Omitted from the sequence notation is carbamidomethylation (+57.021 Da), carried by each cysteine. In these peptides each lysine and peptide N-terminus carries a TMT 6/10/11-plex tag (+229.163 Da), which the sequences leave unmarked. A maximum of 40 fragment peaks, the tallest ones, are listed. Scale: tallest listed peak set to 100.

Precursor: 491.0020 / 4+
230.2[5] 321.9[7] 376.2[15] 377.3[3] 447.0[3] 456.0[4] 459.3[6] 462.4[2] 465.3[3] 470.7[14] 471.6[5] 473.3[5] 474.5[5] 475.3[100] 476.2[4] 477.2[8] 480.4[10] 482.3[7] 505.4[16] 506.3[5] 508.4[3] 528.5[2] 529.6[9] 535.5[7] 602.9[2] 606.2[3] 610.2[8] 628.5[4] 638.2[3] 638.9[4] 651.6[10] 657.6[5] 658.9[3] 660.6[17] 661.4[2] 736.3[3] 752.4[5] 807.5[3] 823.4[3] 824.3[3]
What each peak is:
y1 +K 376.2
y2 +E 505.4
b7²⁺ 610.2
b8²⁺ +T 660.6
b10³⁺ +HE 529.6
b8-H2O²⁺ 651.6
b9-H2O³⁺ 480.4
a2 459.3
y1 M+1 377.3
y2 M+1 506.3
Leading candidate: RTEM(ox)EYYTHEK
P(correct): 98%
Elemental formula: C80[13C]8H135N19[15N]2O27S
Theoretical neutral mass: 1959.9766 Da
Precursor error: +1.2 ppm
Backbone bonds with an ion: 4 of 10
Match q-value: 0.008
Species: Homo sapiens
Observed mass: 1959.979 Da
Order taken from the database: R1-Y7

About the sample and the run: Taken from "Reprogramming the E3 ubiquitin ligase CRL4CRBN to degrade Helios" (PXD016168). The sample under study is from Homo sapiens. Recorded for this sample: run type: fraction series; strain: Jurkat; material: cells; health: T-cell acute lymphoblastic leukemia cell line; time: 4 hours; tmt channels: vehicle (DMSO) x3, ALV1 1 µM, ALV2 1 µM; fraction: 7. For digestion, trypsin was used. MS2 spectra: CID, acquired on Orbitrap Fusion Lumos. Fragment masses are of low resolution, good to about 0.5 m/z.